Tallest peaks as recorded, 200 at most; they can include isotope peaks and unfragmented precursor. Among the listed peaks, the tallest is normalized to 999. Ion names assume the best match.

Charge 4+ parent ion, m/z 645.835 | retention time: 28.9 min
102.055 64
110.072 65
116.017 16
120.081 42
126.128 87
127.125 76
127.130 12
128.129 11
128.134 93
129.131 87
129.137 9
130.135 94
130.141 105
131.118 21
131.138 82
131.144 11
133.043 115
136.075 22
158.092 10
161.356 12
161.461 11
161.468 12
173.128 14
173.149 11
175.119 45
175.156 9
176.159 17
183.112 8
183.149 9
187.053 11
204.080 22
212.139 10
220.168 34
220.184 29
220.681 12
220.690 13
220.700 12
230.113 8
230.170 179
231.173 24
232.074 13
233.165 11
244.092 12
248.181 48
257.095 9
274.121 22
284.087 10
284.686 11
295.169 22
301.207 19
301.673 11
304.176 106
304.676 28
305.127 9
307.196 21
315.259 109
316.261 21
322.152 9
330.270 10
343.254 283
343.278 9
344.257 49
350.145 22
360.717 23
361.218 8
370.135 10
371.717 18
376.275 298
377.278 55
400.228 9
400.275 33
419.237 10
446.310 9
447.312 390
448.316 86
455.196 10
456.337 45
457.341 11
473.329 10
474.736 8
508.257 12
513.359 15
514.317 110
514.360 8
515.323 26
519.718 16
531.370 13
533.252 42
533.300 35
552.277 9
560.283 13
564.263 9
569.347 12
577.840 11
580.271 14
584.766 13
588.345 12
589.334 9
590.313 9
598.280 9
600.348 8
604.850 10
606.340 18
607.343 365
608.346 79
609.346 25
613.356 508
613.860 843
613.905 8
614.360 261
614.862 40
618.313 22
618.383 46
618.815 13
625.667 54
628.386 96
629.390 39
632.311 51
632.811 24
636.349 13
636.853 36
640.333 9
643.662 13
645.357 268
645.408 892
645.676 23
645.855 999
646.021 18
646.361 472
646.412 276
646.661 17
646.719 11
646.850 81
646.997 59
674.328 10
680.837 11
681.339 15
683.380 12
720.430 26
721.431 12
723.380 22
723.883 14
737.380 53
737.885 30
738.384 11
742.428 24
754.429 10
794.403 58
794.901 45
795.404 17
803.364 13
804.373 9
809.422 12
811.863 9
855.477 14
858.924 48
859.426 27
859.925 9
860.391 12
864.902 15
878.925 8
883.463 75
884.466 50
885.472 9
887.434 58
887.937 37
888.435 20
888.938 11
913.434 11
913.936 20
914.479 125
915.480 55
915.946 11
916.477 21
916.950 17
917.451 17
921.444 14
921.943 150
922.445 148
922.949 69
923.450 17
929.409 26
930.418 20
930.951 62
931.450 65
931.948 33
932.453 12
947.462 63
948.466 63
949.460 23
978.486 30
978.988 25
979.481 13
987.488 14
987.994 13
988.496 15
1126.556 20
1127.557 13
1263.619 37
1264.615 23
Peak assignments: 376.275 (y1 +K(+229.16)) | 447.312 (y2 +A) | 607.343 (y3 +C(+57.02)) | 304.176 (y3²⁺) | 720.430 (y4 +L) | 360.717 (y4²⁺) | 301.207 (b1 +(+229.16)-A) | 400.275 (b2 +V) | 514.317 (b3 +N) | 742.428 (b5 +VE) | 914.479 (b7 +GD) | 1126.556 (b9 +PD) | 1263.619 (b10 +H) | 632.311 (b10²⁺) | 680.837 (b11²⁺ +P) | 737.380 (b12²⁺ +I) | 794.403 (b13²⁺ +N) | 858.924 (b14²⁺ +E) | 887.434 (b15²⁺ +G) | 930.951 (b16²⁺ +S) | 987.488 (b17²⁺ +L) | 589.334 (y3-H2O) | 590.313 (y3-NH3) | 878.925 (b15-NH3²⁺) | 921.943 (b16-H2O²⁺) | 978.486 (b17-H2O²⁺) | 350.145 (internal PDH) | 560.283 (internal PDHPI) | 598.280 (internal PINEGS) | 674.328 (internal PDHPIN) | 102.055 (Imm-E) | 110.072 (Imm-H) | 133.043 (Imm-C(cam)) | 230.170 (cleaved tag) | 126.128 (reporter ion) | 127.125 (reporter ion) | 127.130 (reporter ion) | 128.129 (reporter ion) | 128.134 (reporter ion) | 129.131 (reporter ion) | 129.137 (reporter ion) | 130.135 (reporter ion) | 130.141 (reporter ion) | 131.138 (reporter ion) | 131.144 (reporter ion) | 231.173 (cleaved tag isotope) | 304.676 (y3²⁺ isotope) | 361.218 (y4²⁺ isotope) | 377.278 (y1 isotope) | 448.316 (y2 isotope) | 515.323 (b3 isotope) | 608.346 (y3 isotope) | 609.346 (y3 2nd isotope) | 632.811 (b10²⁺ isotope) | 681.339 (b11²⁺ isotope) | 721.431 (y4 isotope) | 737.885 (b12²⁺ isotope) | 738.384 (b12²⁺ 2nd isotope) | 794.901 (b13²⁺ isotope) | 795.404 (b13²⁺ 2nd isotope) | 859.426 (b14²⁺ isotope) | 859.925 (b14²⁺ 2nd isotope) | 887.937 (b15²⁺ isotope) | 888.435 (b15²⁺ 2nd isotope) | 888.938 (b15²⁺ 3rd isotope) | 915.480 (b7 isotope) | 916.477 (b7 2nd isotope) | 922.445 (b16-H2O²⁺ isotope) | 922.949 (b16-H2O²⁺ 2nd isotope) | 923.450 (b16-H2O²⁺ 3rd isotope) | 931.450 (b16²⁺ isotope) | 931.948 (b16²⁺ 2nd isotope) | 932.453 (b16²⁺ 3rd isotope) | 978.988 (b17-H2O²⁺ isotope) | 979.481 (b17-H2O²⁺ 2nd isotope) | 987.994 (b17²⁺ isotope) | 988.496 (b17²⁺ 2nd isotope) | 1127.557 (b9 isotope) | 1264.615 (b10 isotope)
Ranked matches: {"(+229.16)-AVNVEGDPDHPINEGSLC(+57.02)AK(+229.16)": "confident, 99%"}
Mods: a TMT 6/10/11-plex tag on the N-terminus, carbamidomethylation on C18 and a TMT 6/10/11-plex tag on K20
Monoisotopic mass: 2579.3055 Da
Share of listed intensity explained: 38%
Backbone bonds with an ion: 16 of 19
Protein match: Formate dehydrogenase-N subunit alpha (fdnG, A0A6P1ZH23)
Protein positions: 72-91
Taxon: Oceanidesulfovibrio marinus

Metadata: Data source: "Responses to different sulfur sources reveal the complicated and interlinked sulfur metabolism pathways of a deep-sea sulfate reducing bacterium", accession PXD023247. Species of origin: Oceanidesulfovibrio marinus. Conditions of this sample: run type: fraction series; strain: CS1; material: cells. The digesting enzyme was trypsin. MS/MS on Q Exactive Plus, fragmentation by HCD.